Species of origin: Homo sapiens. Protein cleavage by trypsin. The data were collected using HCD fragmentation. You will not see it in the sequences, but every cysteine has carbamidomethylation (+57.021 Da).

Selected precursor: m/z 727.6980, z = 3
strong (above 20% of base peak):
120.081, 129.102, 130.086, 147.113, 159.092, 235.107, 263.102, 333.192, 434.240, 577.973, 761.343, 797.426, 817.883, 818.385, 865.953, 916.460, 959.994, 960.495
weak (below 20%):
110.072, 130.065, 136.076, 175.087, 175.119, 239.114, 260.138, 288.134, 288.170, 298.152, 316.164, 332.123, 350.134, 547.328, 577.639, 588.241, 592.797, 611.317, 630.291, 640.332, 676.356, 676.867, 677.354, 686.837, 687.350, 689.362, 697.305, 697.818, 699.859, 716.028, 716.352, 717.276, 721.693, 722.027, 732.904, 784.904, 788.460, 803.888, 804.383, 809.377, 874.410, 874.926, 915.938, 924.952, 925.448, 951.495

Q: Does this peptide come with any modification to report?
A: No modification to report.

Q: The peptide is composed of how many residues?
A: Number of residues: 17.

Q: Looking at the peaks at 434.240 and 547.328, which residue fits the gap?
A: The gap comes to 113.088. The residue that fits is leucine or isoleucine (L/I), residue mass 113.084.

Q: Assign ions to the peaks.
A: y(1) +K 147.113, y(2) +W 333.192, y(3) +T 434.240, y(4) +L 547.328, y(6) +QL 788.460, y(10)++ 676.356, y(11)++ +I 732.904, y(12)++ +E 797.426, y(13)++ +H 865.953, y(14)+++ +T 611.317, y(15)++ +S 959.994, y(15)+++ 640.332, b(2) +DF 263.102, b(3) +S 350.134, b(5) +TH 588.241, b(6) +E 717.276, b(11)++ 697.305, b(12)++ +Q 761.343, b(13)++ +L 817.883, b(15)++ +LT 924.952, y(1)-H2O 129.102, y(1)-NH3 130.086, y(2)-NH3 316.164, b(3)-H2O 332.123, b(13)-NH3++ 809.377, b(15)-H2O++ 915.938, a(2) 235.107, precursor-H2O+++ 721.693, precursor-NH3+++ 722.027, int. TH 239.114, int. TW-CO 260.138, int. TW 288.134, immonium H 110.072, immonium F 120.081, immonium W 159.092, b(13)++ isotope 818.385, b(15)++ isotope 925.448, y(15)++ isotope 960.495

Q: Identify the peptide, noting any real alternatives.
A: DFSTHEIFRMEQLLTWK - very strong